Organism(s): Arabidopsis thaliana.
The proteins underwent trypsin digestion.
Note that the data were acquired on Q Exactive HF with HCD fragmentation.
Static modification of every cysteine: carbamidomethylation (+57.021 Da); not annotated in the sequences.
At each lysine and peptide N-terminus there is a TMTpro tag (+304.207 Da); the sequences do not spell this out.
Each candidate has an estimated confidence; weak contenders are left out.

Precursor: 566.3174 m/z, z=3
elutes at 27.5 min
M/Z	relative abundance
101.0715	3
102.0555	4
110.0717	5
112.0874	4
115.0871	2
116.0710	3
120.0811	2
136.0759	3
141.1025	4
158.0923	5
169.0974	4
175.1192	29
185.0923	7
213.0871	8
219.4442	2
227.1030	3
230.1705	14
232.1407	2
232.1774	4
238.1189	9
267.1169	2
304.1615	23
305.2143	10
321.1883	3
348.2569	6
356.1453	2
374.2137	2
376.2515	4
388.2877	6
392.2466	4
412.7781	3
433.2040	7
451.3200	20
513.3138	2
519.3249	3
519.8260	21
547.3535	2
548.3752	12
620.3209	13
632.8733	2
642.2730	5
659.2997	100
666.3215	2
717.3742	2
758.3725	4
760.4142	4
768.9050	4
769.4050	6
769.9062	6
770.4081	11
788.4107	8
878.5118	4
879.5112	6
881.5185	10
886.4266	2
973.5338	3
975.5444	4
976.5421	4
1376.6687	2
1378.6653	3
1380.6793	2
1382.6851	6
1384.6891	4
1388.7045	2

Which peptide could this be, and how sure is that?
{"SKVDPEEER": 0.99}

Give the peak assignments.
y1 +R = 175.1192; y2 +E = 304.1615; y3 +E = 433.2040; y5 +PE = 659.2997; b1 +S = 392.2466; b2++ +K = 412.7781; b4++ +VD = 519.8260; b6++ +PE = 632.8733; y1-NH3 = 158.0923; y5-NH3 = 642.2730; internal DP-CO = 185.0923; internal DP = 213.0871; internal PE = 227.1030; internal PEE = 356.1453; immonium E = 102.0555; immonium R-NH3 = 112.0874; tag ion = 305.2143

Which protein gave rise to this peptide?
(thale cress) hypothetical protein (AT9943_LOCUS5784, A0A7G2E9P9), residues 540 to 548 (shared; other genes: 4).

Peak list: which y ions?
y1, y2, y3 and y5.

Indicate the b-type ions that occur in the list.
b1, b2, b4 and b6.

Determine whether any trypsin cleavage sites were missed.
Cleavage did not occur after K2; the total is 1.